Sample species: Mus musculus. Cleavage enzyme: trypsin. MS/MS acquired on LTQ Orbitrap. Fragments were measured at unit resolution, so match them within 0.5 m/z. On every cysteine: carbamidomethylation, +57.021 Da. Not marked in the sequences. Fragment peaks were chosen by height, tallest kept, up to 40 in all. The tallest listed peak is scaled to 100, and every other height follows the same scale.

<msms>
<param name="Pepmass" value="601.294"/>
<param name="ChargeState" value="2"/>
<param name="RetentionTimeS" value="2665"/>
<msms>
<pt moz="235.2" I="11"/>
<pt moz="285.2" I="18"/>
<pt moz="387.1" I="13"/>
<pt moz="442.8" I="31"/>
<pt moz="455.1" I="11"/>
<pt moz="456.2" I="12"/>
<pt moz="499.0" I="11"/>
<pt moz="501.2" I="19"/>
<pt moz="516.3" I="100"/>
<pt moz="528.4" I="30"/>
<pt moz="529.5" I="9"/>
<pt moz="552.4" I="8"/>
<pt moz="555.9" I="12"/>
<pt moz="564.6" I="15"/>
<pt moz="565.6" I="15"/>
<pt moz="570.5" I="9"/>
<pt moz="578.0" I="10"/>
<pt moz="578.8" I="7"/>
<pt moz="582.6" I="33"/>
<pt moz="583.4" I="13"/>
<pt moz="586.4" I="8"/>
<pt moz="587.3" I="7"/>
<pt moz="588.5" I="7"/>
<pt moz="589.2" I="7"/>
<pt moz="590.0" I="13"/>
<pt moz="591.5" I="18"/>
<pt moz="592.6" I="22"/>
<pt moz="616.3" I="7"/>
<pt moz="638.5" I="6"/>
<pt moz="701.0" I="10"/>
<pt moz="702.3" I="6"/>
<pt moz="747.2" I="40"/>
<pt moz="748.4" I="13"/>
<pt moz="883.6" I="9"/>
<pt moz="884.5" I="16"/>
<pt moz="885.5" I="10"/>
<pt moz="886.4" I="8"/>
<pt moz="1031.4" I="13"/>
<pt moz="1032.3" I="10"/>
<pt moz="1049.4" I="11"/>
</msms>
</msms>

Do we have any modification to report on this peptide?
Yes, report a heavy SILAC label on K10.

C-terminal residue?
Residue: lysine (K).

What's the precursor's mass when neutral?
Take the m/z, subtract 1.00728, multiply what remains by 2, and you get 1200.573 Da.

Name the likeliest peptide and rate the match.
1. AVFHMDNAYK[Label:13C(6)] (confidence 0.99)

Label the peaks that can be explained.
y3 387.1; y7(2+) 442.8; b4 455.1; y4 501.2; y8(2+) 516.3; y5 616.3; b6 701.0; y6 747.2; y7 884.5; y7 iso1 885.5; y8 1031.4; b9 1049.4